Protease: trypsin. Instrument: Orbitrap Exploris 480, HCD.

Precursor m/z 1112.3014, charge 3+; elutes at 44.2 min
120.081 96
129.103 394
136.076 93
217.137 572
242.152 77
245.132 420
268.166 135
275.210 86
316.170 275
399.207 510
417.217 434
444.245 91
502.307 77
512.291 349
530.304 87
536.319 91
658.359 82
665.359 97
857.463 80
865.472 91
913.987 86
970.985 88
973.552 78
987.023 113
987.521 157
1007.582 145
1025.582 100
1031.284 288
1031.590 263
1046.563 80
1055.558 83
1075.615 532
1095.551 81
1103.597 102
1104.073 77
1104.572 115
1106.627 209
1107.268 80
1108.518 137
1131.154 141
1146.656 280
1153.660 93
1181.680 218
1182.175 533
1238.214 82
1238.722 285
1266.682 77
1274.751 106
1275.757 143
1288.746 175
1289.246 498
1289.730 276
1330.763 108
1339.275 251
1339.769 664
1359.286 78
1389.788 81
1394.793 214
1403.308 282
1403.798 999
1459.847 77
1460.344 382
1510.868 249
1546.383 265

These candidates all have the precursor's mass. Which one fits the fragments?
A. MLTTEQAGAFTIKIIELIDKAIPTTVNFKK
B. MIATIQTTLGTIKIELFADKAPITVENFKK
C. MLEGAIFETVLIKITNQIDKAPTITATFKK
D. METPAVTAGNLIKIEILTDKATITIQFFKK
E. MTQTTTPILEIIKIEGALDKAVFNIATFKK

Answer: B
The b and y ions that match come to 3 for A, 20 for B, 2 for C, 2 for D and 2 for E.

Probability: 98%
Ions assigned:
ion	m/z
y24^2+ M+1	1339.77
a2	217.14
y21^2+ M+1	1182.18
y9	1075.62
b4-18	399.21
y23^2+ M+1	1289.25
b4	417.22
b2	245.13
y1-18	129.10
b5-18	512.29
y25^2+	1403.31
y10	1146.66
b3	316.17
y24^2+	1339.28
y21^2+	1181.68
y25-17^2+	1394.79
p-17^3+	1106.63
y23^2+	1288.75
y11 M+1	1275.76
y24-17^2+	1330.76
y11	1274.75
y5	665.36
imm. F	120.08
y4	536.32
y7	865.47
internal TIQT	444.25
b5	530.30
y2	275.21
b6	658.36
y22^2+	1238.21
y12	1389.79
b9	973.55
a5	502.31
internal IQ	242.15
y26^2+	1459.85